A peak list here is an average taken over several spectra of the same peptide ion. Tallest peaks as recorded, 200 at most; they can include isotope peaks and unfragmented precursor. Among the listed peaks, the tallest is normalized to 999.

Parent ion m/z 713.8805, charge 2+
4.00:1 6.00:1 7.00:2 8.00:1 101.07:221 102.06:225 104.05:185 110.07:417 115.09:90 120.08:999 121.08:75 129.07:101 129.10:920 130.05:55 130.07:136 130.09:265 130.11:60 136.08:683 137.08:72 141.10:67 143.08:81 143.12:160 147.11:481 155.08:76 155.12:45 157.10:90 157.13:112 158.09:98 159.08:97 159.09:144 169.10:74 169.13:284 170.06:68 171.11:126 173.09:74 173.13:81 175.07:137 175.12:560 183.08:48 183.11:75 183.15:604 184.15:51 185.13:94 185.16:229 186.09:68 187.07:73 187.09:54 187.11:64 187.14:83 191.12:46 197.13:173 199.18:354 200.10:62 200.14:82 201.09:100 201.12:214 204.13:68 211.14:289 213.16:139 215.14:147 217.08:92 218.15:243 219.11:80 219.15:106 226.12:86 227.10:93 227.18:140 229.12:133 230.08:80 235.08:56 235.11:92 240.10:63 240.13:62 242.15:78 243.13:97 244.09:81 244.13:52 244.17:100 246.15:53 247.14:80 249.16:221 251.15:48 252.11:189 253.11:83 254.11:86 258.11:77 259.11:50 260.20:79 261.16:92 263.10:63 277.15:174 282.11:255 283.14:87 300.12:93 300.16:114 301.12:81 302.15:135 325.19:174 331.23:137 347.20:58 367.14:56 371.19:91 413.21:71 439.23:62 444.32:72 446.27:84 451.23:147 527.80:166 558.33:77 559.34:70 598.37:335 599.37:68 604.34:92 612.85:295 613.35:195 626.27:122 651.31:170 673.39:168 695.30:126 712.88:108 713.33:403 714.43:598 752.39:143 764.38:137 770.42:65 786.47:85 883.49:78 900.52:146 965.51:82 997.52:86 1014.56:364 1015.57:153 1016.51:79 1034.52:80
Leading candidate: DSPINNLNDLLAK (99%)
Modifications: none
Theoretical neutral mass: 1425.7464 Da
Intensity explained: 23%
From protein: Phosphonates-binding periplasmic protein (phnD, P16682)
Taxon: Escherichia coli
Order not fixed by the main ion series: D1-S2, N8-D9
Peak labels: 129.10 is y1-H2O | 130.09 is y1-NH3 | 147.11 is y1 | 175.07 is a2 | 200.14 is y2-H2O | 201.12 is y2-NH3 | 218.15 is y2 | 282.11 is b3-H2O | 300.12 is b3 | 331.23 is y3 | 444.32 is y4 | 604.34 is y11-NH3^2 | 612.85 is y11^2 | 613.35 is y11^2 13C | 673.39 is y6 | 786.47 is y7 | 883.49 is y8-NH3 | 900.52 is y8 | 997.52 is y9-NH3 | 1014.56 is y9 | 1015.57 is y9 13C

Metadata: Organism(s): Escherichia coli. Fragmentation = HCD.